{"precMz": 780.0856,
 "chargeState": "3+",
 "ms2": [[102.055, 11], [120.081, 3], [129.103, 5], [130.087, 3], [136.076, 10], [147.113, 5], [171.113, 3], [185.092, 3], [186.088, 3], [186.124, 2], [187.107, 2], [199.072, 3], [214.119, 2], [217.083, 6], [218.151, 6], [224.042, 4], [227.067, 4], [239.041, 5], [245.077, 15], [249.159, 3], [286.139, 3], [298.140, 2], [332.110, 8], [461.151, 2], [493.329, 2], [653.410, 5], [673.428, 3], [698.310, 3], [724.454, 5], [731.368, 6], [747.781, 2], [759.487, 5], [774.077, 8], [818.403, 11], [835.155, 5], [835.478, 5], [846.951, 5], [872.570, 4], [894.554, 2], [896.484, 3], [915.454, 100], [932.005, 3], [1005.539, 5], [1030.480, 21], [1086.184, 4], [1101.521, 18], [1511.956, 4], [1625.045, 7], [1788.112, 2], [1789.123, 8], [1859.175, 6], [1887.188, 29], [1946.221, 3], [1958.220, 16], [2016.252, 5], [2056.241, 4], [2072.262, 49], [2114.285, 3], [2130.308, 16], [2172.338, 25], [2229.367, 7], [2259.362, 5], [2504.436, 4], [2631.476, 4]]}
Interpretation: QTVFAVSTSETRPILTGVNW(kyn)K (prob. 30%)
What each peak is: 147.113: y1 | 846.951: y15++ | 896.484: y16++ | 932.005: y17++ | 1005.539: y18++ | 129.103: y1-H2O | 130.087: y1-NH3 | 774.077: parent-H2O+++ | 102.055: imm. E | 120.081: imm. F

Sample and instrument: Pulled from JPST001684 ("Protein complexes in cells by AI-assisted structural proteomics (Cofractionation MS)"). Derived from Bacillus subtilis subsp. subtilis str. 168. Conditions of this sample: strain: 168. For digestion, trypsin was used. Mass spectrometer: Q Exactive.